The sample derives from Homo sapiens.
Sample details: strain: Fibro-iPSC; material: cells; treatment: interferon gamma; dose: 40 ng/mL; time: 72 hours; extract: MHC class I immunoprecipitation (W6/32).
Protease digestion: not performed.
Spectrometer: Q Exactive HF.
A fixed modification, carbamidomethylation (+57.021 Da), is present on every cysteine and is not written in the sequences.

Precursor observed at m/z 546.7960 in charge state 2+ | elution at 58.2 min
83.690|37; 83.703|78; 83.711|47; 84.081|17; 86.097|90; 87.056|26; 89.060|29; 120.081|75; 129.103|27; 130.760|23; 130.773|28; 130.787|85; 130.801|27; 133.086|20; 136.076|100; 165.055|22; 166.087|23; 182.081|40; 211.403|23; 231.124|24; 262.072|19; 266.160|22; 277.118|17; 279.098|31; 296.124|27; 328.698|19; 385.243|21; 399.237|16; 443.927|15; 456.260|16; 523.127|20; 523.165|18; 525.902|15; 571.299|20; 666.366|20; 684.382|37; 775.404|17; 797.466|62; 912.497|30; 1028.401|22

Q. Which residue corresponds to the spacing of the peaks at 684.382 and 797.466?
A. The match is leucine or isoleucine (L/I): gap 113.084, residue mass 113.084.

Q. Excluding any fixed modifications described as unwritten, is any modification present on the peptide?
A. No modification to report.

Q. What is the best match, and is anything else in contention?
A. KHFGTILNY
How sure: 0.98
Also possible: none found

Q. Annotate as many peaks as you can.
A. 84.08 = immonium K-17; 86.10 = immonium L/I; 87.06 = immonium N; 120.08 = immonium F; 136.08 = immonium Y; 182.08 = y1; 266.16 = b2; 279.10 = y2-17; 296.12 = y2; 385.24 = GTIL internal; 399.24 = b7^2+; 456.26 = b8^2+; 571.30 = b5; 666.37 = b6-18; 684.38 = b6; 797.47 = b7

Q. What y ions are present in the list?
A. y1 and y2.